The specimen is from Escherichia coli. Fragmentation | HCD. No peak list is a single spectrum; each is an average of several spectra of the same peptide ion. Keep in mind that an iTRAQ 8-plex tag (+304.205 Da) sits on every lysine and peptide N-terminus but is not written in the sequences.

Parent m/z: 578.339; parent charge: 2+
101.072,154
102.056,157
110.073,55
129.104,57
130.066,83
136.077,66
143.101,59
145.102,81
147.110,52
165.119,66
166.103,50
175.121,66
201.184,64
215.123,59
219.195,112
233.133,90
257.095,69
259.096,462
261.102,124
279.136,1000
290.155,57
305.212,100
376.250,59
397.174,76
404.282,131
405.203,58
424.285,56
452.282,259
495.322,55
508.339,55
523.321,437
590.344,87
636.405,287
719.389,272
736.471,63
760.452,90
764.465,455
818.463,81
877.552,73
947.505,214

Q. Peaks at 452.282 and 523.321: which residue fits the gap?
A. The observed gap, 71.039, agrees with the residue mass of alanine (A), 71.037.

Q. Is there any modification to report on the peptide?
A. No modifications to list.

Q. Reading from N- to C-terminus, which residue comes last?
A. Y (tyrosine).

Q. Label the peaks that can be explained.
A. 279.136 y2, 764.465 b4, 523.321 b2, 636.405 b3, 452.282 b1, 101.072 Imm-Q, 305.212 cleaved tag, 877.552 b5, 136.077 Imm-Y, 736.471 a4, 424.285 a1, 495.322 a2

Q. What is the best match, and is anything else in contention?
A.
#1 FAIQIPY, confident, 99%

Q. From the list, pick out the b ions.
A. b1, b2, b3, b4 and b5.